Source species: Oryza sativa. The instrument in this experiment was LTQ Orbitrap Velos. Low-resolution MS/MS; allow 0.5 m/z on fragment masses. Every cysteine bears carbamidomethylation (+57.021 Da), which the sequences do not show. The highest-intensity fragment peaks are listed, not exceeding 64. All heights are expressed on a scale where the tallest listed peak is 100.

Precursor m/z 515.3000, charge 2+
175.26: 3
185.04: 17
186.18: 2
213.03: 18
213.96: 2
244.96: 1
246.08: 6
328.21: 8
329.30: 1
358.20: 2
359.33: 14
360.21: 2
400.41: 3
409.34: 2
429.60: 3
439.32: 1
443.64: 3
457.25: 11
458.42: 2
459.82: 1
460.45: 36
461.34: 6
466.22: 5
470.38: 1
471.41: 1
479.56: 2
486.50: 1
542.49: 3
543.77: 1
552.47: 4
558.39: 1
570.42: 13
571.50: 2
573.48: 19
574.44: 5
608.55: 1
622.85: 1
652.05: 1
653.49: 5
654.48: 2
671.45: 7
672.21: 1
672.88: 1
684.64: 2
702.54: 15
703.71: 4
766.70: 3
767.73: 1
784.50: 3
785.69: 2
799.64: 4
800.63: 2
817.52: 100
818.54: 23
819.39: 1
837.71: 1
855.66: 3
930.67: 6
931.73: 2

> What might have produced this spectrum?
{"VLEDLTK[+42.0106]K[+42.0106]": "fairly confident"}

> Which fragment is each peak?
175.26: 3 n/a
185.04: 17 n/a
186.18: 2 n/a
213.03: 18 n/a
213.96: 2 n/a
244.96: 1 n/a
246.08: 6 n/a
328.21: 8 n/a
329.30: 1 n/a
358.20: 2 n/a
359.33: 14 y2+
360.21: 2 y2+ iso1
400.41: 3 n/a
409.34: 2 n/a
429.60: 3 n/a
439.32: 1 n/a
443.64: 3 n/a
457.25: 11 b4+
458.42: 2 b4+ iso1
459.82: 1 n/a
460.45: 36 y3+
461.34: 6 y3+ iso1
466.22: 5 n/a
470.38: 1 n/a
471.41: 1 n/a
479.56: 2 n/a
486.50: 1 n/a
542.49: 3 a5+
543.77: 1 n/a
552.47: 4 b5-H2O+
558.39: 1 n/a
570.42: 13 b5+
571.50: 2 b5+ iso1
573.48: 19 y4+
574.44: 5 y4+ iso1
608.55: 1 n/a
622.85: 1 n/a
652.05: 1 n/a
653.49: 5 b6-H2O+
654.48: 2 b6-H2O+ iso1
671.45: 7 n/a
672.21: 1 n/a
672.88: 1 n/a
684.64: 2 n/a
702.54: 15 n/a
703.71: 4 n/a
766.70: 3 n/a
767.73: 1 n/a
784.50: 3 n/a
785.69: 2 n/a
799.64: 4 y6-H2O+
800.63: 2 y6-H2O+ iso1
817.52: 100 y6+
818.54: 23 y6+ iso1
819.39: 1 n/a
837.71: 1 n/a
855.66: 3 n/a
930.67: 6 y7+
931.73: 2 y7+ iso1

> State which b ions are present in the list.
b4 and b5.

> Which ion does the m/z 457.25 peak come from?
m/z 457.25 corresponds to b4+, i.e. the first 4 residues (VLED), charge 1+.